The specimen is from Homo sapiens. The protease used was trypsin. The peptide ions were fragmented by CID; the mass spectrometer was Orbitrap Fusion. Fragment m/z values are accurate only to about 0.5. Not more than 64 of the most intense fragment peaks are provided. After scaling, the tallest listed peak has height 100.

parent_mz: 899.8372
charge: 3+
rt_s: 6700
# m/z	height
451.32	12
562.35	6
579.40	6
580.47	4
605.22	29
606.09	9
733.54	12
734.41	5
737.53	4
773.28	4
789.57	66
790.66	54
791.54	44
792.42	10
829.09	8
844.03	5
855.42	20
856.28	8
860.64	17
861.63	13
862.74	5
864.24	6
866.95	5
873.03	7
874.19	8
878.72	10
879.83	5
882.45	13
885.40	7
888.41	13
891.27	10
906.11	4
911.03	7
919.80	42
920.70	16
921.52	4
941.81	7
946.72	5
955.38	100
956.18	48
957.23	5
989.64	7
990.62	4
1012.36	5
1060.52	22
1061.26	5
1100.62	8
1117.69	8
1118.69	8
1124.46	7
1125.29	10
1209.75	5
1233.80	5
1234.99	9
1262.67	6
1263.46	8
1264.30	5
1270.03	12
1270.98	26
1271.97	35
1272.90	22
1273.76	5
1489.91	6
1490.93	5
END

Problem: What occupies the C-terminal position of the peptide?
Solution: Lysine (K).

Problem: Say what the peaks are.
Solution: 451.32 (y1 +K[+304.2071]); 579.40 (y2 +Q); 789.57 (y4 +PL); 860.64 (y5 +A); 989.64 (y6 +E); 1117.69 (y7 +Q); 1489.91 (y10 +QED); 737.53 (b1 +[+304.2071]-K[+304.2071]); 605.22 (b5++); 733.54 (b7++ +QE); 855.42 (b9++ +DQ); 919.80 (b10++ +E); 955.38 (b11++ +A); 1060.52 (b13++ +PL); 562.35 (y2-NH3); 1100.62 (y7-NH3); 990.62 (y6 13C); 1490.93 (y10 13C)

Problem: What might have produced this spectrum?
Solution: [+304.2071]-K[+304.2071]GWLDQEDQEAPLQK[+304.2071]
Conf.: almost certain

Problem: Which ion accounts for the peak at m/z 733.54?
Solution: For m/z 733.54, the assignment is b7++: the first 7 residues (KGWLDQE), charge 2+.